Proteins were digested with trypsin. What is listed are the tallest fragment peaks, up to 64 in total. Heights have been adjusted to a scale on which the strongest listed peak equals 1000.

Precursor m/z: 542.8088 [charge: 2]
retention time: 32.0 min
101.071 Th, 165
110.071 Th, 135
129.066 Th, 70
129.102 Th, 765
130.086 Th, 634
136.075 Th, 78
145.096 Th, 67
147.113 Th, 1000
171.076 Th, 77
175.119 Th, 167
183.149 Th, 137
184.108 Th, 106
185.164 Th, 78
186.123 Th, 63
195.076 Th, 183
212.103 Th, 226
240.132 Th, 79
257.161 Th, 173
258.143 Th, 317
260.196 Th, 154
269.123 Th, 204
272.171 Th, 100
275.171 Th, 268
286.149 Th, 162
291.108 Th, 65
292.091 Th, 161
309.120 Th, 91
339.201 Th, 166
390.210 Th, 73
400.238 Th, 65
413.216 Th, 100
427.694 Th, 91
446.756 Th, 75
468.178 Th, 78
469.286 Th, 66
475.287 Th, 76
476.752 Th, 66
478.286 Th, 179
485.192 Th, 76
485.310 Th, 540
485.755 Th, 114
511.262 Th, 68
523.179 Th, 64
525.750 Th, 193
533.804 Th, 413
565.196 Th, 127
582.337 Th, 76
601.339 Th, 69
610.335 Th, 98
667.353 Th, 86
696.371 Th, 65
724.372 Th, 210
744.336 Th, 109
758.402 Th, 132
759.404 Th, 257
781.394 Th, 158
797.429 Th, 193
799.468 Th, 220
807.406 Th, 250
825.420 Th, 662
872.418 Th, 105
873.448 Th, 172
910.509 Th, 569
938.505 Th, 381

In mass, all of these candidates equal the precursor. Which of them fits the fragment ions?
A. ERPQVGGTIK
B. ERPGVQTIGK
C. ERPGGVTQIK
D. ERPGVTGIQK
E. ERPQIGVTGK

The answer is ERPQVGGTIK, option A. Count the b and y ions that match: 14 for A, 7 for B, 9 for C, 7 for D and 7 for E.

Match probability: 0.99
Explained peaks:
* 147.11 = y1 +K
* 260.20 = y2 +I
* 475.29 = y5 +GGT
* 799.47 = y8 +PQV
* 400.24 = y8(2+)
* 478.29 = y9(2+) +R
* 286.15 = b2 +ER
* 511.26 = b4 +PQ
* 610.34 = b5 +V
* 667.35 = b6 +G
* 724.37 = b7 +G
* 825.42 = b8 +T
* 413.22 = b8(2+)
* 938.51 = b9 +I
* 129.10 = y1-H2O
* 130.09 = y1-NH3
* 469.29 = y9-H2O(2+)
* 269.12 = b2-NH3
* 807.41 = b8-H2O
* 582.34 = a5
* 797.43 = a8
* 910.51 = a9
* 533.80 = p-H2O(2+)
* 101.07 = immonium Q